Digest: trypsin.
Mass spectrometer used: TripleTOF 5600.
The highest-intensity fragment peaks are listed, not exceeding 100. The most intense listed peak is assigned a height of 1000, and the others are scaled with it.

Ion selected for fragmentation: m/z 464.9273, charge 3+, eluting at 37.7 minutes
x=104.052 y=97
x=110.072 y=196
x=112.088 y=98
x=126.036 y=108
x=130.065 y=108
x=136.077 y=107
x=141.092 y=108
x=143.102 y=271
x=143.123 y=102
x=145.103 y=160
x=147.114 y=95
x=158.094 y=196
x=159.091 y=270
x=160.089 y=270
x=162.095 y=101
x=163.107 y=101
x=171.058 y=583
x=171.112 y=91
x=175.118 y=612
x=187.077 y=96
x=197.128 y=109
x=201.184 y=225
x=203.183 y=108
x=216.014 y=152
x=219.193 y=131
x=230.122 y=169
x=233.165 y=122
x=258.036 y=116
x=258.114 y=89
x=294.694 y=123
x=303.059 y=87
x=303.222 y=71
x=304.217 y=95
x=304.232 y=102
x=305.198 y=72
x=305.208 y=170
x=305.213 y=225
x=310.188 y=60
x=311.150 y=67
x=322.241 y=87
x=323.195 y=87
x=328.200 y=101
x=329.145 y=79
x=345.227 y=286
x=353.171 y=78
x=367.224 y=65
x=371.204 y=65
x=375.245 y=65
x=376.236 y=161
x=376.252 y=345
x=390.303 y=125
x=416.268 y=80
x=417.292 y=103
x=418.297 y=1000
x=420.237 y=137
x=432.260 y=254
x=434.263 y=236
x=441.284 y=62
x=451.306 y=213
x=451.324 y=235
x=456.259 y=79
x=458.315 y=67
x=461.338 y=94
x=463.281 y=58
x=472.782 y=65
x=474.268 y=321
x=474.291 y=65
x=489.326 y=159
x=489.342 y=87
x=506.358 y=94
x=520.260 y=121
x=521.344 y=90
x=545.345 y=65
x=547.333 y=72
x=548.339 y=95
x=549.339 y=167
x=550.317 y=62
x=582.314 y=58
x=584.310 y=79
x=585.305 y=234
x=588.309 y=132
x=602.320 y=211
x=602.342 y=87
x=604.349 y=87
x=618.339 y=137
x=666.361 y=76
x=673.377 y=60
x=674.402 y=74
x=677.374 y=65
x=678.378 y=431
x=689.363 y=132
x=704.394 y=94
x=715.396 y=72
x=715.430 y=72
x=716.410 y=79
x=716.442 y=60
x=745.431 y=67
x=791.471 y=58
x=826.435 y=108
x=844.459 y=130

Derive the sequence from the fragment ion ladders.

At charge 3+, a precursor m/z of 464.9273 gives a neutral mass of 1391.760 Da.

y ladder from the C-terminus, baseline water + proton = 19.018:
y1 175.118: +156.100 = R
y3 345.227: +170.109 = possibly A + V, or G + L/I
y4 474.268: +129.041 = E
y5 602.320: +128.052 = Q
y6 715.396: +113.076 = L/I
From the last y ion to the whole peptide (MH+): 677.37 = an open gap

b series, N-terminal end first, starting from the mass of a proton (1.007):
b1 418.297: +417.290 = L/I with the terminal +304.21
b2 549.339: +131.042 = M
b3 678.378: +129.039 = E
b4 791.471: +113.093 = L/I

From these steps alone: (+304.21)-LMELQE[170.109 Da]R. Each L may be isoleucine.

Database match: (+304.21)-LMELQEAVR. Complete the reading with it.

AV accounts for the 170.109 gap (calc. 170.106).
Whole peptide: calculated 1391.775 Da, measured 1391.760.

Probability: 0.99
Assigned peaks: Imm-M at 104.05 | Imm-R-NH3 at 112.09 | y1-NH3 at 158.09 | y1 at 175.12 | tag ion at 305.21 | y3-NH3 at 328.20 | internal QEA at 329.15 | y3 at 345.23 | a1 at 390.30 | b1 at 418.30 | y4-H2O at 456.26 | y4 at 474.27 | a2 at 521.34 | b2 at 549.34 | y5-H2O at 584.31 | y5-NH3 at 585.31 | y5 at 602.32 | b3 at 678.38 | y6 at 715.40 | b4 at 791.47 | y7-H2O at 826.44 | y7 at 844.46